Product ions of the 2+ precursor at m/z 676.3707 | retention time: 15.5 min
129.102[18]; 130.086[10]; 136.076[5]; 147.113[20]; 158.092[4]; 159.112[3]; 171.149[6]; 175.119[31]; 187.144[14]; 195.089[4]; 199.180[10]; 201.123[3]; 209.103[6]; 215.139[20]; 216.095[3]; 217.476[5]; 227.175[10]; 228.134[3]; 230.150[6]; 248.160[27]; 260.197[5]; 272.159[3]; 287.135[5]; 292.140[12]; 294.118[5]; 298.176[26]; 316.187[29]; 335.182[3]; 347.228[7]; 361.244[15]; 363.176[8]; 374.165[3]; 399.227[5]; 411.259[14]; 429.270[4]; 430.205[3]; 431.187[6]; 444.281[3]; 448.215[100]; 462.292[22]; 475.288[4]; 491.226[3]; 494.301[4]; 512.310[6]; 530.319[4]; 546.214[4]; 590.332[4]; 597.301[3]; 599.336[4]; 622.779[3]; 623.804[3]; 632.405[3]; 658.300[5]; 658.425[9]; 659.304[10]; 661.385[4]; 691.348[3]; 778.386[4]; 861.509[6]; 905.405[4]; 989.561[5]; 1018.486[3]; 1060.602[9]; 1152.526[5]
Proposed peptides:
1) PGHAQSLSVQSIK	99%
Modifications: none
Formula: C58H98N18O19
Calculated mass: 1350.7256 Da
Precursor mass error: +0.9 ppm
Intensity explained: 21%
Bonds covered: 10 of 12
Source protein: Centrosomal protein POC5 (Poc5, Q9DBS8)
Location: 543-555
Organism: Mus musculus
Stretches of unproven order: P1-G2, S6-L7
Peak assignments: 147.113 [y1], 260.197 [y2], 347.228 [y3], 475.288 [y4], 661.385 [y6], 861.509 [y8], 989.561 [y9], 1060.602 [y10], 599.336 [y11^2+], 292.140 [b3], 363.176 [b4], 691.348 [b7], 778.386 [b8], 129.102 [y1-H2O], 130.086 [y1-NH3], 590.332 [y11-H2O^2+], 335.182 [a4]

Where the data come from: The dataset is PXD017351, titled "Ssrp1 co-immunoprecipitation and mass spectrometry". Species of origin: Mus musculus. Sample details: strain: E14 embryonic stem cells; material: cells; treatment: control: 3HA tag only (empty pCAG-3HA); extract: anti-HA immunoprecipitation. Proteolysis: trypsin. Instrument: Q Exactive (fragmentation by HCD).